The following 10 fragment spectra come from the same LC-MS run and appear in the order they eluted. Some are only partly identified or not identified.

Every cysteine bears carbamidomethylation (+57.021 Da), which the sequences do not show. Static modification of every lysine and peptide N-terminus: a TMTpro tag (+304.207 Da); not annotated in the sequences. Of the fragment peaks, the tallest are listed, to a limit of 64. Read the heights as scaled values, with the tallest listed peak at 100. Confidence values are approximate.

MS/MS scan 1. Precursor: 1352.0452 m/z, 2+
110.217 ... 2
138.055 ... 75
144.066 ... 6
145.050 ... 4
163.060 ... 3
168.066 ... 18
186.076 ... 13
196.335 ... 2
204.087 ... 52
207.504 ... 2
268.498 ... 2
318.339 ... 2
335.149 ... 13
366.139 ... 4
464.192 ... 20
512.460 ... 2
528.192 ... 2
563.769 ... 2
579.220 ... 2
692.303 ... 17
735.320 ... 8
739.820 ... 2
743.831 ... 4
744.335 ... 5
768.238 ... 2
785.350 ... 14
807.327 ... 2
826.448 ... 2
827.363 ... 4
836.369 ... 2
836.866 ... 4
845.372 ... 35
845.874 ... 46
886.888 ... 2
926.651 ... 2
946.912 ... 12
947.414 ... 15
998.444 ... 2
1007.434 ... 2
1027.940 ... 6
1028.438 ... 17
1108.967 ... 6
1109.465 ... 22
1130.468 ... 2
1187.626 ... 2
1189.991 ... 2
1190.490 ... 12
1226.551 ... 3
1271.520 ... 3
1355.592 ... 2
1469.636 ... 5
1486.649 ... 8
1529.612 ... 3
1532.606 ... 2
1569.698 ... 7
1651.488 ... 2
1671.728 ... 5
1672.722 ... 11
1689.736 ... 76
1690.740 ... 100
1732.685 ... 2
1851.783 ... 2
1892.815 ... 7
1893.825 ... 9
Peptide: N[Glycan:HexNAc2Hex5]CTDIDECR
Certainty: 90%
Also possible: none
Modified residues: an N-glycan of composition HexNAc2Hex5 on N1
Theoretical neutral mass: 2702.0741 Da
Observed mass: 2702.076 Da
Residues the ladder does not order: N1-T3, C8-R9
Ions assigned: 335.149: y2, 464.192: y3, 579.220: y4, 692.303: y5, 807.327: y6, 138.055: ox HexNAc fragment, 144.066: ox HexNAc fragment, 168.066: ox HexNAc-2H2O, 186.076: ox HexNAc-H2O, 204.087: ox HexNAc, 366.139: ox HexHexNAc, 528.192: ox Hex2HexNAc, 743.831: Y0 2+, 845.372: Y1 2+, 946.912: Y2 2+, 1027.940: Y3 2+, 1108.967: Y4 2+, 1189.991: Y5 2+, 1486.649: Y0, 1689.736: Y1, 1892.815: Y2, 744.335: Y0 2+ M+1, 845.874: Y1 2+ M+1, 947.414: Y2 2+ M+1, 1690.740: Y1 M+1, 1893.825: Y2 M+1

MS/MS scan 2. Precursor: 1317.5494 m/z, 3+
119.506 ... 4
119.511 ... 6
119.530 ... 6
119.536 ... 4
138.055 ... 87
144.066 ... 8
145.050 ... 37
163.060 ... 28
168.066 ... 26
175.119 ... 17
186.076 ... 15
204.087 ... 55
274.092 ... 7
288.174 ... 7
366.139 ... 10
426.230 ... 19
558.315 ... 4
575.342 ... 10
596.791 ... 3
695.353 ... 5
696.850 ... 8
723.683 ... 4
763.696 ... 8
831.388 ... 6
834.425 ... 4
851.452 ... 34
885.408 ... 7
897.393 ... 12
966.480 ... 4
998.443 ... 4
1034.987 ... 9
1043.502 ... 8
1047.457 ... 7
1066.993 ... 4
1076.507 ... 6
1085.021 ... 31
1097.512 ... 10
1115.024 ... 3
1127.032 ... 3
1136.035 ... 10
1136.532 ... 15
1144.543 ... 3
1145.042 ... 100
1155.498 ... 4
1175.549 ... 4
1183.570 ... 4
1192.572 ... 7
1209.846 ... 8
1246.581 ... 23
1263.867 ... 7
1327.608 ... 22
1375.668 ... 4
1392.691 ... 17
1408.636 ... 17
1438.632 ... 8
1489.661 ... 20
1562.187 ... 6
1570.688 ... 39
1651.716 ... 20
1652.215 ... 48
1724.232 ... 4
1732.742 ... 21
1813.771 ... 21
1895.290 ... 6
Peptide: CNDTVPEDFEPFRR plus an N-glycan near 1865 Da; its composition is open
Certainty: 90%
Also possible: none
Observed mass: 3949.626 Da
Ions assigned: 175.119: y1, 575.342: y4, 288.174: y4 2+, 851.452: y6, 426.230: y6 2+, 966.480: y7, 1192.572: y9, 596.791: y9 2+, 1392.691: y11, 696.850: y11 2+, 558.315: y4-NH3, 834.425: y6-NH3, 1175.549: y9-NH3, 1375.668: y11-NH3, 138.055: ox HexNAc fragment, 144.066: ox HexNAc fragment, 168.066: ox HexNAc-2H2O, 186.076: ox HexNAc-H2O, 204.087: ox HexNAc, 366.139: ox HexHexNAc, 763.696: Y1 3+, 831.388: Y2 3+, 885.408: Y3 3+, 1043.502: Y0 2+, 1145.042: Y1 2+, 1246.581: Y2 2+, 1327.608: Y3 2+, 1408.636: Y4 2+, 1489.661: Y5 2+

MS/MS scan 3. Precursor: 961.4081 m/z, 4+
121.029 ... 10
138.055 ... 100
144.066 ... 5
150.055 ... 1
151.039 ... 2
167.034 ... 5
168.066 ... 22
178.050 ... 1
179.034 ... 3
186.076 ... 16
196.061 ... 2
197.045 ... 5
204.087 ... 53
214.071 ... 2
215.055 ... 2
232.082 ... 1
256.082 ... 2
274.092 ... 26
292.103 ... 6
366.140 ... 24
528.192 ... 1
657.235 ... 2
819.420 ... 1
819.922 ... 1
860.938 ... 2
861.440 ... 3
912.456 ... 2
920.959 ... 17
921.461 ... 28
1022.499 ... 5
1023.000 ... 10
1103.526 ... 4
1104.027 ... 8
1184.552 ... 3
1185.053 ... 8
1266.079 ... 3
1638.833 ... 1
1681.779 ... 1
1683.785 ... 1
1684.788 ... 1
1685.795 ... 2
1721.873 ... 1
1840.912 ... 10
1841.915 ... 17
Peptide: unknown
Observed mass: 3841.603 Da

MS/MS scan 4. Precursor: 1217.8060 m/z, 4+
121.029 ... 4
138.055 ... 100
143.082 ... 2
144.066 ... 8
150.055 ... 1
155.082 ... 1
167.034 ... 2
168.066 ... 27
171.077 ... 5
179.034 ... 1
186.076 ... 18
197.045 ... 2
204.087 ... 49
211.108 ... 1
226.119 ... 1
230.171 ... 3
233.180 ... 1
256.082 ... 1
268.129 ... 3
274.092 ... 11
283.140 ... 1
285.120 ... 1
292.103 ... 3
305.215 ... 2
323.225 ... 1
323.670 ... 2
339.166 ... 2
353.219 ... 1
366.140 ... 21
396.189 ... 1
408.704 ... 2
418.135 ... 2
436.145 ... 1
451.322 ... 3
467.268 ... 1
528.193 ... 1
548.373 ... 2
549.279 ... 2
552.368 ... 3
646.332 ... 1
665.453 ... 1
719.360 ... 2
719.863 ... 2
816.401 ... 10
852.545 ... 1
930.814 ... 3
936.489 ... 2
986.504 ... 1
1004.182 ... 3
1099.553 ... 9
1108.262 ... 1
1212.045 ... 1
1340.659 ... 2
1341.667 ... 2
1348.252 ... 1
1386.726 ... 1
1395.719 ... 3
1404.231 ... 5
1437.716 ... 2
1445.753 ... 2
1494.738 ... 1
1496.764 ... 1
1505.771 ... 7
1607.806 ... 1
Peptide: KDTCTQECSYFNITK plus an N-glycan near 2061 Da; its composition is open
Certainty: 90%
Also possible: none
Observed mass: 4867.195 Da
Ions assigned: 451.322: y1, 552.368: y2, 665.453: y3, 852.545: b2, 816.401: b8 2+, 138.055: ox HexNAc fragment, 144.066: ox HexNAc fragment, 168.066: ox HexNAc-2H2O, 186.076: ox HexNAc-H2O, 204.087: ox HexNAc, 366.140: ox HexHexNAc, 528.193: ox Hex2HexNAc, 936.489: Y0 3+, 1004.182: Y1 3+, 1404.231: Y0 2+, 1505.771: Y1 2+, 305.215: tag ion

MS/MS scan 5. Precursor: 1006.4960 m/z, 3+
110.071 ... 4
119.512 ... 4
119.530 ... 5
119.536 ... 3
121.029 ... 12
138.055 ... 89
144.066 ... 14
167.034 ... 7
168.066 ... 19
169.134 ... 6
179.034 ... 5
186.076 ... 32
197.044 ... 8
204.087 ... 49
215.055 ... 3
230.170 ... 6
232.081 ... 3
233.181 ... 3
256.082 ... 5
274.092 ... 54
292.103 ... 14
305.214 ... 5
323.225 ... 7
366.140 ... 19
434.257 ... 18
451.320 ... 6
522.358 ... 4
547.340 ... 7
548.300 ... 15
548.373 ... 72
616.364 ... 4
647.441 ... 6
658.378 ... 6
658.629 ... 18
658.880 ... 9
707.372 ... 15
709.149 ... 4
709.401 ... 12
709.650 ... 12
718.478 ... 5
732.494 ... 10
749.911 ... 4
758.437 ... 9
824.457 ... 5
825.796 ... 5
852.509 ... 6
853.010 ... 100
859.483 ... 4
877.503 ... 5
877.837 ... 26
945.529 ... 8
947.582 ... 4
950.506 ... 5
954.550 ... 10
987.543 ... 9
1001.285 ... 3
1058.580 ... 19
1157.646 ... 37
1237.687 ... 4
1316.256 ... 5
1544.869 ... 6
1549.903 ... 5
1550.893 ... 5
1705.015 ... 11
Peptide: ENPLT[Glycan:O-HexNAc2Hex2NeuAc2]QAVPK
Certainty: 90%
Also possible: none
Modified residues: O-linked sugar of composition HexNAc2Hex2NeuAc2 on T5
Theoretical neutral mass: 3016.4619 Da
Observed mass: 3016.466 Da
Residues the ladder does not order: P3-L4
Ions assigned: 451.320: y1, 548.373: y2, 647.441: y3, 718.478: y4, 947.582: y6, 434.257: b1, 548.300: b2, 758.437: b4, 859.483: b5, 987.543: b6, 1058.580: b7, 1157.646: b8, 138.055: ox HexNAc fragment, 144.066: ox HexNAc fragment, 168.066: ox HexNAc-2H2O, 186.076: ox HexNAc-H2O, 204.087: ox HexNAc, 274.092: ox NeuAc-H2O, 292.103: ox NeuAc, 366.140: ox HexHexNAc, 853.010: Y0 2+, 954.550: Y1 2+, 1705.015: Y0, 305.214: tag ion

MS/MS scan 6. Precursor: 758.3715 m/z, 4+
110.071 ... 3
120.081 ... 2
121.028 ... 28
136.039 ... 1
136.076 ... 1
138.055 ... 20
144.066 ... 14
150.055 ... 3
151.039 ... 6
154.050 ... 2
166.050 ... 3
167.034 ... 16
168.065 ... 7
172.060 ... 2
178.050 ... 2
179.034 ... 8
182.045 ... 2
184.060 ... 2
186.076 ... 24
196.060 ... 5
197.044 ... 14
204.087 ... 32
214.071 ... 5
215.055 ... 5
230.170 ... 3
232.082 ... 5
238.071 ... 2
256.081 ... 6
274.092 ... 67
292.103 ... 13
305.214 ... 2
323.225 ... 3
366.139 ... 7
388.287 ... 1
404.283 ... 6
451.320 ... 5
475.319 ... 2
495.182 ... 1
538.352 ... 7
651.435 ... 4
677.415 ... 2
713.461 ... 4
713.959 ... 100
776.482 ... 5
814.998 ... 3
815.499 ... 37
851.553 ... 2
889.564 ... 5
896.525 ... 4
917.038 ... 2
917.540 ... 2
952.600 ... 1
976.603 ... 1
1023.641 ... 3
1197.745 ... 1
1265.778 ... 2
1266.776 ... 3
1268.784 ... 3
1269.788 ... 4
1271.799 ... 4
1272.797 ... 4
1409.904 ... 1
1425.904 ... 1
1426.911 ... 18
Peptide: VATTVISK with O-linked sugar of composition HexNAc2Hex2NeuAc3 (+1603.551 Da) (unlocalised)
Certainty: 90%
Also possible: none
Observed mass: 3029.457 Da
Ions assigned: 451.320: y1, 538.352: y2, 651.435: y3, 851.553: y5, 952.600: y6, 1023.641: y7, 404.283: b1, 475.319: b2, 677.415: b4, 776.482: b5, 889.564: b6, 976.603: b7, 138.055: ox HexNAc fragment, 144.066: ox HexNAc fragment, 168.065: ox HexNAc-2H2O, 186.076: ox HexNAc-H2O, 204.087: ox HexNAc, 274.092: ox NeuAc-H2O, 292.103: ox NeuAc, 366.139: ox HexHexNAc, 713.959: Y0 2+, 815.499: Y1 2+, 1426.911: Y0, 305.214: tag ion

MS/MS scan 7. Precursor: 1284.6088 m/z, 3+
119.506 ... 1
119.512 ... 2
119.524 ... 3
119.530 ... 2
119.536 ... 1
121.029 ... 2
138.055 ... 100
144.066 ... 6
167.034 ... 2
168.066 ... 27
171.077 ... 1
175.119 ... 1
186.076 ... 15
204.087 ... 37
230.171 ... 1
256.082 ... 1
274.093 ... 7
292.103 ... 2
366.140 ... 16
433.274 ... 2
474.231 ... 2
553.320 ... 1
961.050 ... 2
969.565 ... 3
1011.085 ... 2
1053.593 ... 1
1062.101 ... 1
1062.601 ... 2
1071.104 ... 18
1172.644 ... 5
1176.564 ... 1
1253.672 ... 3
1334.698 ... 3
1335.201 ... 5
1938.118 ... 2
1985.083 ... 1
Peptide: QGGVN[Glycan:HexNAc4Hex5NeuAc1]ATQVLIQHLR
Certainty: 90%
Also possible: none
Modified residues: an N-glycan of composition HexNAc4Hex5NeuAc1 on N5
Theoretical neutral mass: 3850.7902 Da
Observed mass: 3850.805 Da
Residues the ladder does not order: G2-I11, Q12-L14
Ions assigned: 175.119: y1, 553.320: y4, 433.274: b1, 138.055: ox HexNAc fragment, 144.066: ox HexNAc fragment, 168.066: ox HexNAc-2H2O, 186.076: ox HexNAc-H2O, 204.087: ox HexNAc, 274.093: ox NeuAc-H2O, 292.103: ox NeuAc, 366.140: ox HexHexNAc, 969.565: Y0 2+, 1071.104: Y1 2+, 1172.644: Y2 2+, 1253.672: Y3 2+, 1334.698: Y4 2+, 1938.118: Y0, 1335.201: Y4 2+ M+1

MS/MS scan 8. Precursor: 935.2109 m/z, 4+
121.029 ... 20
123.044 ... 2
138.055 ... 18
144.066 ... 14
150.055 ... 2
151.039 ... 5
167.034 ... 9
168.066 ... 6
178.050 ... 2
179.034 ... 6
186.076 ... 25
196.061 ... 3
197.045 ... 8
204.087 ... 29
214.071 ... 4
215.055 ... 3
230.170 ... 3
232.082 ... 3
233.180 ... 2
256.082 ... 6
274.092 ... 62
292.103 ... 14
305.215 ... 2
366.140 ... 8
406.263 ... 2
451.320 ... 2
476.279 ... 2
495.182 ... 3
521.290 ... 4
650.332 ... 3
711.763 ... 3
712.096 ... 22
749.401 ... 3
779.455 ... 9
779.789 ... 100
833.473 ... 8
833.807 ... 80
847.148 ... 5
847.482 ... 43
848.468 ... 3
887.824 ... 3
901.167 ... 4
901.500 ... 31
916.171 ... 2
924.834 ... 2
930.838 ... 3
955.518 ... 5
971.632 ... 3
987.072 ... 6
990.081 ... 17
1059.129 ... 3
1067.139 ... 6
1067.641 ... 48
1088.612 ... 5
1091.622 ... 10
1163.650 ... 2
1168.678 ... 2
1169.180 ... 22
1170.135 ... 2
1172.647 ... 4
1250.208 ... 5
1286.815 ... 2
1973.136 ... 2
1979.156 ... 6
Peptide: TDEVVTLTPRIGPK with O-linked sugar of composition HexNAc2Hex2NeuAc3 (+1603.551 Da); the site is not settled
Certainty: 90%
Also possible: none
Observed mass: 3736.814 Da
Ions assigned: 451.320: y1, 971.632: y6, 1286.815: y9, 406.263: b1, 521.290: b2, 650.332: b3, 749.401: b4, 848.468: b5, 1163.650: b8, 833.473: b13-H2O 2+, 138.055: ox HexNAc fragment, 144.066: ox HexNAc fragment, 168.066: ox HexNAc-2H2O, 186.076: ox HexNAc-H2O, 204.087: ox HexNAc, 274.092: ox NeuAc-H2O, 292.103: ox NeuAc, 366.140: ox HexHexNAc, 712.096: Y0 3+, 779.789: Y1 3+, 1067.641: Y0 2+, 1169.180: Y1 2+, 305.215: tag ion

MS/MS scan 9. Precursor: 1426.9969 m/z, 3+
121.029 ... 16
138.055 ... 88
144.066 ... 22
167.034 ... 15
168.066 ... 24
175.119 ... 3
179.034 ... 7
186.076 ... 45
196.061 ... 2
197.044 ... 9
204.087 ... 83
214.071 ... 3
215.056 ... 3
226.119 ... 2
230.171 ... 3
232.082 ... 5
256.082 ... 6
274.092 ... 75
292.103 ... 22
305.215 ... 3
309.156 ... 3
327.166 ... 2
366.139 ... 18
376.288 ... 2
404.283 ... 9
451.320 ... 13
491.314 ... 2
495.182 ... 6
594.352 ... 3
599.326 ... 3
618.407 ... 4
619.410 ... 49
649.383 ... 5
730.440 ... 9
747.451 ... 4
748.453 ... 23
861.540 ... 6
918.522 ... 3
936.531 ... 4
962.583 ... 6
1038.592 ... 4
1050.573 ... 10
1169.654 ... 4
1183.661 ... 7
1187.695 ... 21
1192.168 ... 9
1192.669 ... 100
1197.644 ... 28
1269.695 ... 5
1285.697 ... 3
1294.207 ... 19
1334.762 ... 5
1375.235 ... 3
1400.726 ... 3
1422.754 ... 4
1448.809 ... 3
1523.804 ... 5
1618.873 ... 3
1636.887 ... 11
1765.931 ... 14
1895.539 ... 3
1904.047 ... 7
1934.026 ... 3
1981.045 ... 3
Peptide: VSGTVSTNFPQTIEPAK and O-linked sugar of composition HexNAc2Hex2NeuAc4 (+1894.646 Da), position not fixed by the fragments
Certainty: 90%
Also possible: none
Observed mass: 4277.969 Da
Ions assigned: 451.320: y1, 619.410: y3, 861.540: y5, 962.583: y6, 1187.695: y8, 594.352: y8 2+, 1334.762: y9, 1448.809: y10, 1981.045: y16, 404.283: b1, 491.314: b2, 649.383: b4, 748.453: b5, 936.531: b7, 1050.573: b8, 1197.644: b9, 1422.754: b11, 1523.804: b12, 1636.887: b13, 1765.931: b14, 1934.026: b16, 730.440: b5-H2O, 918.522: b7-H2O, 1618.873: b13-H2O, 376.288: a1, 1169.654: a9, 138.055: ox HexNAc fragment, 144.066: ox HexNAc fragment, 168.066: ox HexNAc-2H2O, 186.076: ox HexNAc-H2O, 204.087: ox HexNAc, 274.092: ox NeuAc-H2O, 292.103: ox NeuAc, 366.139: ox HexHexNAc, 1192.669: Y0 2+, 1294.207: Y1 2+, 226.119: internal PQ, 309.156: internal PQT-H2O, 327.166: internal PQT, 305.215: tag ion

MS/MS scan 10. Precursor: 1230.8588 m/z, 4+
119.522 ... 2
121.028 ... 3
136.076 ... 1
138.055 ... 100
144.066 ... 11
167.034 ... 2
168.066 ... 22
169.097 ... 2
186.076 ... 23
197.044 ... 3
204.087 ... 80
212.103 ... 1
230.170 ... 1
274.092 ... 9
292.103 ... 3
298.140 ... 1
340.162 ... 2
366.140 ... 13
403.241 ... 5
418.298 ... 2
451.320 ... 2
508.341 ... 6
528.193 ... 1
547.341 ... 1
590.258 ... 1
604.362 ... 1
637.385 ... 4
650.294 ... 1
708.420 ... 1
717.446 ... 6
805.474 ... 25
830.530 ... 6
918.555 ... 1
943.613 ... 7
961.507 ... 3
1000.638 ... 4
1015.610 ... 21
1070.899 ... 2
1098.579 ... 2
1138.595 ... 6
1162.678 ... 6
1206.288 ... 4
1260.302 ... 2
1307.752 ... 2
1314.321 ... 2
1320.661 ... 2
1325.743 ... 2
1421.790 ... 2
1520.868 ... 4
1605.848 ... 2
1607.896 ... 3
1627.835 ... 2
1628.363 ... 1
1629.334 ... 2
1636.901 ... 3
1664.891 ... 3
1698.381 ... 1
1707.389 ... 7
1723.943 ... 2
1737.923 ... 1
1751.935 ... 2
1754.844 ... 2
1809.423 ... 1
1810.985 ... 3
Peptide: no reliable match
Observed mass: 4919.406 Da

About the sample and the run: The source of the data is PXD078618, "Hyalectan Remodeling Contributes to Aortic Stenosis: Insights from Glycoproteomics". Biological source: Homo sapiens. Guanidine HCl extracts of valve leaflets; reduction, alkylation, trypsin/LysC digestion, C18 cleanup, TMTpro 16plex labelling, HILIC-Z glycopeptide enrichment into 16 fractions; nanoLC C18 on Orbitrap Ascend with HCD-alt-EThcD. The sample: material: aortic valve leaflet; extract: guanidine HCl extract, glycopeptide enriched (HILIC-Z); multiplexed groups: control valve, noncalcified and calcified regions of diseased valve, pooled reference. Digested with trypsin. Spectra from Orbitrap Ascend, fragmentation method HCD.